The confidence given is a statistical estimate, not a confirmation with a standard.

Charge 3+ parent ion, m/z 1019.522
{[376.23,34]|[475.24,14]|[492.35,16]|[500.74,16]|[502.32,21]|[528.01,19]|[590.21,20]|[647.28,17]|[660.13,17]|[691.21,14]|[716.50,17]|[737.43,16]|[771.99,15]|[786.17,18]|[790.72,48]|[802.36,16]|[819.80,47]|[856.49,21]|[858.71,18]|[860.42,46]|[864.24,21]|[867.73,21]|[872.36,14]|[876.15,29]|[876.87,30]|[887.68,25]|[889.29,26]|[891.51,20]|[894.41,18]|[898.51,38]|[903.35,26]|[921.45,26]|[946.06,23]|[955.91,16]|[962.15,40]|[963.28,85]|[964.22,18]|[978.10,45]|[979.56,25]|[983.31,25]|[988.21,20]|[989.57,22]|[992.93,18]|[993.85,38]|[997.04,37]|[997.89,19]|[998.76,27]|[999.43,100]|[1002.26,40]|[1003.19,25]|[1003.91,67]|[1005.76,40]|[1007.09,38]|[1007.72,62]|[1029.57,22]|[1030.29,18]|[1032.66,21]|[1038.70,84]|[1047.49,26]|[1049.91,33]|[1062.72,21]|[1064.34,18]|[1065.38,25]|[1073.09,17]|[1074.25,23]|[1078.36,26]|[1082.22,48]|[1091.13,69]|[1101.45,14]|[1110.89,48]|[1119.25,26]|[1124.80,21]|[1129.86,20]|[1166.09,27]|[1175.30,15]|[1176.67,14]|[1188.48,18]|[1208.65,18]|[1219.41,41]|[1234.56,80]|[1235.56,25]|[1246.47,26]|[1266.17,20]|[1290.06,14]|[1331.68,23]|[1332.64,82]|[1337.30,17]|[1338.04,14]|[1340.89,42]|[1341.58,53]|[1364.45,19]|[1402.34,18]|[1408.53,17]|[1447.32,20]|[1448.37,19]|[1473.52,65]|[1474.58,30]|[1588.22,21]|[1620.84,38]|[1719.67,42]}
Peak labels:
376.23,y1
475.24,y2
590.21,y3
647.28,y4
876.15,y7
963.28,y8
1064.34,y9
1219.41,y23²⁺
1364.45,y25²⁺
492.35,b2
691.21,b4
891.51,b6
1234.56,b9
1331.68,b10
1473.52,b12
1620.84,b13
1719.67,b14
860.42,b14²⁺
997.04,b17²⁺
1091.13,b19²⁺
1341.58,b25²⁺
1047.49,b18²⁺ or y9-NH3
964.22,y8 isotope
1235.56,b9 isotope
1474.58,b12 isotope
Possible identities:
* [TMT6plex]-VYQAVTDDLPAAFVDGTTSGGDGDVK[TMT6plex], probability 0.99
Molecular formula: C128[13C]8H212N30[15N]2O47
Calculated mass: 3055.5392 Da
Explained intensity: 30%
Backbone bonds with an ion: 17 of 25
From protein: Repulsive guidance molecule B (Rgmb, Q7TQ33)
Organism: Mus musculus
Neutral mass: 3055.544 Da

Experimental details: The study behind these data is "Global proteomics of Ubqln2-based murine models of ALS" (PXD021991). Species in the dataset: Homo sapiens and Mus musculus. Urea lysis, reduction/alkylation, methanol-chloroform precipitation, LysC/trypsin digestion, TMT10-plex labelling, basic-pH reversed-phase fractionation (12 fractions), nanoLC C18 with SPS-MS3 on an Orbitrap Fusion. The sample: material: hippocampus; tmt channels: Ubqln2 knockout and wild type littermates mixed; method: TMT10-plex SPS-MS3, Orbitrap Fusion; fraction: 1. Proteins were digested with trypsin. Fragmentation | CID. Low-resolution MS/MS; allow 0.5 m/z on fragment masses.